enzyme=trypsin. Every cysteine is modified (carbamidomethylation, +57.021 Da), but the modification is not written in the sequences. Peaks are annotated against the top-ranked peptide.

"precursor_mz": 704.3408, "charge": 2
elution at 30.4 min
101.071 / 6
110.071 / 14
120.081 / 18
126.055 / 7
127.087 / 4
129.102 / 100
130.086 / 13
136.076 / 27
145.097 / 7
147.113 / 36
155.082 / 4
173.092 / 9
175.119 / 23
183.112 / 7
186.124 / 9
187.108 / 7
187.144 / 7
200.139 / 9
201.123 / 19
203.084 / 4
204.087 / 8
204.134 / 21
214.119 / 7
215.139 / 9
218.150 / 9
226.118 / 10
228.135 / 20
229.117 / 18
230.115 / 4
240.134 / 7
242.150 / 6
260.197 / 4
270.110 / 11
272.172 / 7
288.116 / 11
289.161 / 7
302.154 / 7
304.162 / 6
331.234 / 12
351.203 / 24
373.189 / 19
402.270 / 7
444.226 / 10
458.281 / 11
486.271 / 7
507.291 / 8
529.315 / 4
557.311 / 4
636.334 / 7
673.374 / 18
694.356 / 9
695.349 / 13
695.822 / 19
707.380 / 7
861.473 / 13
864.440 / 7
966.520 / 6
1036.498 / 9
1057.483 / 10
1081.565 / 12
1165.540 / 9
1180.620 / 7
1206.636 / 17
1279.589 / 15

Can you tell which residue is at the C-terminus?
Lysine, written K.

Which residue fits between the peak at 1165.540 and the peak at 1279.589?
The spacing of 114.049 matches asparagine (N), whose residue mass is 114.043.

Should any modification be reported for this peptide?
No, none to report.

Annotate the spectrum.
{"147.113": "y_1", "204.134": "y_2", "351.203": "y_3", "507.291": "y_5", "636.334": "y_6", "864.440": "y_8", "1036.498": "y_10", "1165.540": "y_11", "1279.589": "y_12", "1057.483": "b_10", "129.102": "y_1-H2O", "130.086": "y_1-NH3", "186.124": "y_2-H2O", "187.108": "y_2-NH3", "226.118": "b_2-NH3", "695.822": "parent-NH3(2+)", "120.081": "Imm-F"}

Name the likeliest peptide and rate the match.
KNEGDEVEGVFGK (99%)